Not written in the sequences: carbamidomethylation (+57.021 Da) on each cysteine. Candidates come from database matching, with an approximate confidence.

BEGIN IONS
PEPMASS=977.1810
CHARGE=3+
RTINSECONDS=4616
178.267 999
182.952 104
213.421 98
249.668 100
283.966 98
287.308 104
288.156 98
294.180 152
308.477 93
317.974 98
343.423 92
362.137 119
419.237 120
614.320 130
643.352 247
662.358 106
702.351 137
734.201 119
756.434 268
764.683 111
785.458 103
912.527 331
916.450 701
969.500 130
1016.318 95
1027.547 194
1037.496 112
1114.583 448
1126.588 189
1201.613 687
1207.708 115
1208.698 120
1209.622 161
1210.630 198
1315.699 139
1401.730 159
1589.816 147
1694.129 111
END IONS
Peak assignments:
mz,ion
643.352,y(6)
756.434,y(7)
912.527,y(9)
1027.547,y(10)
1114.583,y(11)
1201.613,y(12)
1401.730,y(14)
1589.816,y(16)
419.237,b(3)
702.351,b(6)
916.450,b(8)
1126.588,b(10)
614.320,b(11)(2+)
1209.622,b(11)-H2O
288.156,internal-SSL
1210.630,b(11)-H2O M+1
Possible peptides:
1. YRVPADVDPLTITSSLSSDGVLTVNGPR - highly likely
Precursor mass error: +0.6 ppm | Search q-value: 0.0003 | Source protein: Alpha-crystallin B chain (CRYAB, A0A2I3N502) | Protein positions: 122-149 | Observed mass: 2928.521 Da | Order not fixed by the main ion series: Y1-V3, P4-D6, V7-D8, P9-L10, T13-S14, S15-L16, G20-V21, T23-R28

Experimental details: Conditions of this sample: organism: Papio (baboon). Protease for the digest: trypsin. Spectra were recorded on Orbitrap Fusion Lumos using HCD fragmentation.